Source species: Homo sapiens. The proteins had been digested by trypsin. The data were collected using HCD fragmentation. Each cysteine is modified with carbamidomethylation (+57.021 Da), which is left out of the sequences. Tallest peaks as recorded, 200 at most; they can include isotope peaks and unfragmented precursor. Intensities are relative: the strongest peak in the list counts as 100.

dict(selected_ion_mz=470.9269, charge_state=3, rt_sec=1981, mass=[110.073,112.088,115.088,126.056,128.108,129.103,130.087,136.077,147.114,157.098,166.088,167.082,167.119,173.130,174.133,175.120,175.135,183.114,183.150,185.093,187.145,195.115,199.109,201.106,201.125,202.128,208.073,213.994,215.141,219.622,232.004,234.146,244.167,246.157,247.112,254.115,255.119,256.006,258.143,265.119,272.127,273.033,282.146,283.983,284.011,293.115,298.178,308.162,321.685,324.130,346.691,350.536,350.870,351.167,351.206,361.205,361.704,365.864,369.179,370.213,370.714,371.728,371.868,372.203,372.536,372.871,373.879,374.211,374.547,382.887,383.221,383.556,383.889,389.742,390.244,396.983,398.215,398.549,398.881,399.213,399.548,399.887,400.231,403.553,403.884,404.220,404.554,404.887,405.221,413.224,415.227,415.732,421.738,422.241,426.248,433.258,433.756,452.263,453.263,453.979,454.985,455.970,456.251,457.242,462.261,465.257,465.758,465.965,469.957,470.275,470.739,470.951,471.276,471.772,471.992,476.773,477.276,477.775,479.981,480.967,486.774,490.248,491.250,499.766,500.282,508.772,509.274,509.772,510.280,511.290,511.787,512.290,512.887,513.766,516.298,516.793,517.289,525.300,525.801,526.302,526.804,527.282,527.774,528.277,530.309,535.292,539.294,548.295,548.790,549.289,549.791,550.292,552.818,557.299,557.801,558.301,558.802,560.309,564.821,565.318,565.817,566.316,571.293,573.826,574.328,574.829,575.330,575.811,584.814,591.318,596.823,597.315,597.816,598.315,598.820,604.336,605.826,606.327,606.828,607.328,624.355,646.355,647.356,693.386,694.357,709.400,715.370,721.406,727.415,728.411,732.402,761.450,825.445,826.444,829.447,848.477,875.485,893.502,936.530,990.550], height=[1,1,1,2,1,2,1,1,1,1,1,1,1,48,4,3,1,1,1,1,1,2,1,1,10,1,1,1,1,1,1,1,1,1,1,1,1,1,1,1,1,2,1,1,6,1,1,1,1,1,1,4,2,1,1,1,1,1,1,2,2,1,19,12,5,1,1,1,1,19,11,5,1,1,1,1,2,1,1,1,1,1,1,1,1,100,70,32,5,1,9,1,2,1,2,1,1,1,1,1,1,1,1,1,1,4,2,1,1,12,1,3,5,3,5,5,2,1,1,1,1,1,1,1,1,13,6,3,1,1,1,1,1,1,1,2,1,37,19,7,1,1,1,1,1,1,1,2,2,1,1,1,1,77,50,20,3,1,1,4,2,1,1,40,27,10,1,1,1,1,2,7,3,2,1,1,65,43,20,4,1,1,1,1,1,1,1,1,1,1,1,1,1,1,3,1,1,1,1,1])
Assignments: y(1) +R (175.120); y(2) +A (246.157); y(4) +PM[+15.9949] (490.248); y(5) +R (646.355); y(7) 2+ +PV (421.738); y(8) 2+ +S (465.257); y(9) 2+ +S (508.772); y(10) 2+ +P (557.299); y(10) 3+ (371.868); y(11) 2+ +P (605.826); y(11) 3+ (404.220); b(2) +SL (201.125); b(3) +P (298.178); y(4)-CH4SO (426.248); y(7)-NH3 (825.445); y(7)-CH4SO 2+ (389.742); y(7)-NH3 2+ (413.224); y(8)-CH4SO 2+ (433.258); y(8)-H2O 2+ (456.251); y(9)-CH4SO 2+ (476.773); y(9)-H2O 2+ (499.766); y(10)-CH4SO 2+ (525.300); y(10)-H2O 2+ (548.295); y(11)-CH4SO 2+ (573.826); y(11)-H2O 2+ (596.823); y(11)-NH3 2+ (597.315); b(2)-H2O (183.114); b(9)-H2O 2+ (452.263); a(2) (173.130); internal PS-CO (157.098); internal PS-H2O (167.082); internal PP-CO (167.119); internal PS (185.093); internal PP (195.115); internal PSS-H2O (254.115); internal PSS (272.127); internal PPS (282.146); internal PPSS (369.179); internal PSSPVR (624.355); imm R-NH3 (112.088); a(2) isotope (174.133); a(2) 2nd isotope (175.135); b(2) isotope (202.128); internal PSS-H2O isotope (255.119); y(10) 3+ isotope (372.203); y(10) 3+ 2nd isotope (372.536); y(10) 3+ 3rd isotope (372.871); y(11) 3+ isotope (404.554); y(11) 3+ 2nd isotope (404.887); y(11) 3+ 3rd isotope (405.221); y(7) 2+ isotope (422.241); y(8)-CH4SO 2+ isotope (433.756); y(8) 2+ isotope (465.758); y(9)-CH4SO 2+ isotope (477.276); y(9)-CH4SO 2+ 2nd isotope (477.775); y(4) isotope (491.250); y(9) 2+ isotope (509.274); y(9) 2+ 2nd isotope (509.772); y(10)-CH4SO 2+ isotope (525.801); y(10)-CH4SO 2+ 2nd isotope (526.302); y(10)-CH4SO 2+ 3rd isotope (526.804); y(10) 2+ isotope (557.801); y(10) 2+ 2nd isotope (558.301); y(10) 2+ 3rd isotope (558.802); y(11)-CH4SO 2+ isotope (574.328); y(11)-CH4SO 2+ 2nd isotope (574.829); y(11)-CH4SO 2+ 3rd isotope (575.330); y(11)-NH3 2+ isotope (597.816); y(11)-NH3 2+ 2nd isotope (598.315); y(11)-NH3 2+ 3rd isotope (598.820); y(11) 2+ isotope (606.327); y(11) 2+ 2nd isotope (606.828); y(11) 2+ 3rd isotope (607.328); y(7)-NH3 isotope (826.444)
Peptide call: SLPPSSPVRPM[+15.9949]AR
Probability: 99%
Modifications: oxidation on M11
Elemental formula: C60H103N19O18S
Theoretical neutral mass: 1409.7449 Da
Error: +9.9 ppm
Protein match: Cyclic AMP-responsive element-binding protein 3-like protein 1 (CREB3L1, Q96BA8)
Residues: 224-236
Neutral mass: 1409.759 Da